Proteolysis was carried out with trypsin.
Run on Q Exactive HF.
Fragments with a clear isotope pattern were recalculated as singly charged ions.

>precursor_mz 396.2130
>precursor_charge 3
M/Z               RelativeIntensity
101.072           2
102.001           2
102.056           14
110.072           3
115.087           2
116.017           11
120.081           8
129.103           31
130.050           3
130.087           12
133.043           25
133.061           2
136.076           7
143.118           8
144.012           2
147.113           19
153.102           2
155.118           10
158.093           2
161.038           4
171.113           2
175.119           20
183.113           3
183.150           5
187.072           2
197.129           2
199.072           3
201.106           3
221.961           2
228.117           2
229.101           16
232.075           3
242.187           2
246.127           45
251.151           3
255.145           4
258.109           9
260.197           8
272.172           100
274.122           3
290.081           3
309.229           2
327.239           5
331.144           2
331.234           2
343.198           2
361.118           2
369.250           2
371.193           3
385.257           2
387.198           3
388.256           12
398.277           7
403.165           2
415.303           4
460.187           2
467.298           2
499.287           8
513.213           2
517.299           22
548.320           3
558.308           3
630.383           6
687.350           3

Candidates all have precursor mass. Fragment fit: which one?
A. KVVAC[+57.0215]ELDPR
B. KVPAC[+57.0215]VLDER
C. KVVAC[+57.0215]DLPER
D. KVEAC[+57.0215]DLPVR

A fits best. Matched b and y fragment ions: 7 for A, 1 for B, 4 for C and 1 for D.

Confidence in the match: confident
Ions assigned: y1 = 175.119 | y2 = 272.172 | y3 = 387.198 | b3 = 327.239 | b4 = 398.277 | b5 = 558.308 | b6 = 687.350 | y1-NH3 = 158.093 | y2-NH3 = 255.145 | b3-H2O = 309.229 | b3-H2O++ = 155.118 | int(VAC[+57.0215]) = 331.144 | int(AC[+57.0215]E) = 361.118 | int(C[+57.0215]EL) = 403.165 | int(VAC[+57.0215]E) = 460.187 | Imm-E = 102.056 | Imm-C(cam) = 133.043